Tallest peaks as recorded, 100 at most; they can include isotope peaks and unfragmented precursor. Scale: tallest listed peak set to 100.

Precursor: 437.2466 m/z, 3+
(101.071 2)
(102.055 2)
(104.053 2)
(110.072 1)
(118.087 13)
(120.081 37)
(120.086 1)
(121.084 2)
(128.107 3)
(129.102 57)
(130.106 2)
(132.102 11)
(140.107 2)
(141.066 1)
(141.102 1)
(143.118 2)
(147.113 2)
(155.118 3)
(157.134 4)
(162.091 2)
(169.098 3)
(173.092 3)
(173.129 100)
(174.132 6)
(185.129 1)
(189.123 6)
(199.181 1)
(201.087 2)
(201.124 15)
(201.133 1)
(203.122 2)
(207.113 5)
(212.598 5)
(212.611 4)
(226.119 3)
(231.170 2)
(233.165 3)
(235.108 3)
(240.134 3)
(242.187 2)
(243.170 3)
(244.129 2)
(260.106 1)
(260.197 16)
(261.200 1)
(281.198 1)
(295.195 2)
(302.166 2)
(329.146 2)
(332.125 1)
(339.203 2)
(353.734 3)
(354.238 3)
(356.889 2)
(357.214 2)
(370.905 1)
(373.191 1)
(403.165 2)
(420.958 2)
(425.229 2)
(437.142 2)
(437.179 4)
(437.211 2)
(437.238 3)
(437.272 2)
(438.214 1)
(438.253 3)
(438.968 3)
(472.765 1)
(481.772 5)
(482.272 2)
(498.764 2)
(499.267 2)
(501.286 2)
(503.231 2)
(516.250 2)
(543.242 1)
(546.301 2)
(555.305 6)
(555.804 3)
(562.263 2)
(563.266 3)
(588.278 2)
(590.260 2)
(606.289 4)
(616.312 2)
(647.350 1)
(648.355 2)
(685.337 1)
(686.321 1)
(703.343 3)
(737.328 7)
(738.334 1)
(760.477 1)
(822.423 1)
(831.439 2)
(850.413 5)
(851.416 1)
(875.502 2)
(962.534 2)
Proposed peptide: SLFSDKQMIKL - firm, 99%
PTMs: none; Elemental formula: C59H100N14O17S; Bond coverage: 6 of 10; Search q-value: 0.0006; Protein match: DNA replication licensing factor MCM4 (MCM4, P33991); Taxon: Homo sapiens; Precursor neutral mass: 1308.718 Da; Residues the ladder does not order: S1-L2, K6-I9
Fragment assignments:
- 173.129: a2
- 120.081: immonium F
- 260.197: y2
- 201.124: b2
- 132.102: y1
- 555.305: y9(2+)
- 174.132: a2 isotope
- 481.772: y8(2+)
- 207.113: int FS-CO
- 555.804: y9(2+) isotope
- 235.108: int FS
- 243.170: y2-NH3
- 482.272: y8(2+) isotope
- 242.187: y2-H2O
- 962.534: y8
- 546.301: y9-H2O(2+)
- 121.084: immonium F isotope
- 244.129: int DK
- 101.071: immonium Q
- 104.053: immonium M
- 503.231: int DKQM
- 875.502: y7
- 501.286: int KQMI
- 760.477: y6
- 261.200: y2 isotope
- 373.191: int QMI
- 260.106: int QM
- 472.765: y8-H2O(2+)

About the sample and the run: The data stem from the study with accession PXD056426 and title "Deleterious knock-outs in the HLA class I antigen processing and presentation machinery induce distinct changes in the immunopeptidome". Organism(s): Homo sapiens. Experimental condition: strain: HAP1; material: cultured cells; extract: HLA class I immunopeptides (W6/32 immunoprecipitation). Data were acquired on peptides that had not been treated with a protease. The mass spectrometer used was Q Exactive HF, with HCD as the fragmentation method.